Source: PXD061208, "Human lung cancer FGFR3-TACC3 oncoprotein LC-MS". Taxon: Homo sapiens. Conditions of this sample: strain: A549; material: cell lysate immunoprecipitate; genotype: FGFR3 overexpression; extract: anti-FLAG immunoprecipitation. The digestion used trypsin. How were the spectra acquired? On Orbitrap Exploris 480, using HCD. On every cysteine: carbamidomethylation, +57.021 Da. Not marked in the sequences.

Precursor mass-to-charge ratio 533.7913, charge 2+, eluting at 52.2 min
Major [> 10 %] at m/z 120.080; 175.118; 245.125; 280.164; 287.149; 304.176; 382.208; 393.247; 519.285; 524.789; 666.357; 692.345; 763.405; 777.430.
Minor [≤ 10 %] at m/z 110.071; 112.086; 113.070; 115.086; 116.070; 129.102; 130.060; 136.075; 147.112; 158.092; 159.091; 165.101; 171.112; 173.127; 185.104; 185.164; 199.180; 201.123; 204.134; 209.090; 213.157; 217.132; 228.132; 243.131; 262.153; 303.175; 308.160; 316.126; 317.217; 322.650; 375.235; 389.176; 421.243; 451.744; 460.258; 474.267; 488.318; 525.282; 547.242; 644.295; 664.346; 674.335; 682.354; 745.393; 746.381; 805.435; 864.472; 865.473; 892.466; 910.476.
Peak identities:
ion	m/z
y1	175.12
y2	262.15
y3	375.24
y5	519.29
y6	666.36
y7	763.41
y7^2+	382.21
y8^2+	460.26
b2	304.18
b6	692.35
b7	805.44
b8	892.47
y1-NH3	158.09
y2-NH3	245.13
y7-H2O	745.39
y7-NH3	746.38
y8-NH3^2+	451.74
b2-NH3	287.15
b6-H2O	674.34
a8	864.47
p-H2O^2+	524.79
p-NH3^2+	525.28
internal-SI-CO	173.13
internal-SI	201.12
imm. R-NH3	112.09
imm. F	120.08
a8 iso1	865.47
Best hit: FRPFGSISR (confidence 0.99)
Calculated mass: 1065.5720 Da | Error: -3.7 ppm | Bond coverage: 7 of 8 | Protein: Eukaryotic translation initiation factor 3 subunit G (EIF3G, O75821) | Organism: Homo sapiens | Measured neutral mass: 1065.568 Da